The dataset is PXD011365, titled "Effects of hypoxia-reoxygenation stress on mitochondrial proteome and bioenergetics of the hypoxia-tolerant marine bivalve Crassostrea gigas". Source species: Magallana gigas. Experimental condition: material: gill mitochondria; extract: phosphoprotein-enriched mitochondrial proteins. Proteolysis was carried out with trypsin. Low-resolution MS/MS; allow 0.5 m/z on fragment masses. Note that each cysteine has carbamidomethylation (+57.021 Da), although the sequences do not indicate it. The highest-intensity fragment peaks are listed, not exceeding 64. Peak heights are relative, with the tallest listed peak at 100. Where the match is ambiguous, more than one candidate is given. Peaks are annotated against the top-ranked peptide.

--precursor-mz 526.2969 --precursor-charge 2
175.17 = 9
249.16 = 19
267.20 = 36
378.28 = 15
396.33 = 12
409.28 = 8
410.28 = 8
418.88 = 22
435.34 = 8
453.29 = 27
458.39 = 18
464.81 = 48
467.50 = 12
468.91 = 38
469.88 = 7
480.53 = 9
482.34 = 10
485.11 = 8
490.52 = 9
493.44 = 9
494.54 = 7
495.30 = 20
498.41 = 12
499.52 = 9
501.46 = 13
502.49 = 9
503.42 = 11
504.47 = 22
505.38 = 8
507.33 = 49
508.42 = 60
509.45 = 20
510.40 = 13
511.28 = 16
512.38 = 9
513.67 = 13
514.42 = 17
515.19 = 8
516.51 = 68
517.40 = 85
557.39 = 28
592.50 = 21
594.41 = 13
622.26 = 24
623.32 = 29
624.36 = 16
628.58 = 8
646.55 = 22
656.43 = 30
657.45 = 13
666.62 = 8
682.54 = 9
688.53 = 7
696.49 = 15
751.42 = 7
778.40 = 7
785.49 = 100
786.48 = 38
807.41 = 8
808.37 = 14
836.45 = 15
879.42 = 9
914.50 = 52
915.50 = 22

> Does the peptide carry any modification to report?
Nope.

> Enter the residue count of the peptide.
Its length is 9 residues.

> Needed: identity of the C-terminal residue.
Arginine (R)

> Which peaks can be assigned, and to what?
y1 175.17
b2-H2O 249.16
b2 267.20
y4 458.39
b4 495.30
precursor-H2O++ 517.40
y5 557.39
b5 594.41
y6 656.43
y6 isotope 657.45
b7 778.40
y7 785.49
y7 isotope 786.48
y8 914.50
y8 isotope 915.50

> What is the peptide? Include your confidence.
HEEVVALVR
Estimated probability: 99%

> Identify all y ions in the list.
y1, y4, y5, y6, y7 and y8.

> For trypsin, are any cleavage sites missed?
Missed sites: 0.

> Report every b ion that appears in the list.
b2, b4, b5 and b7.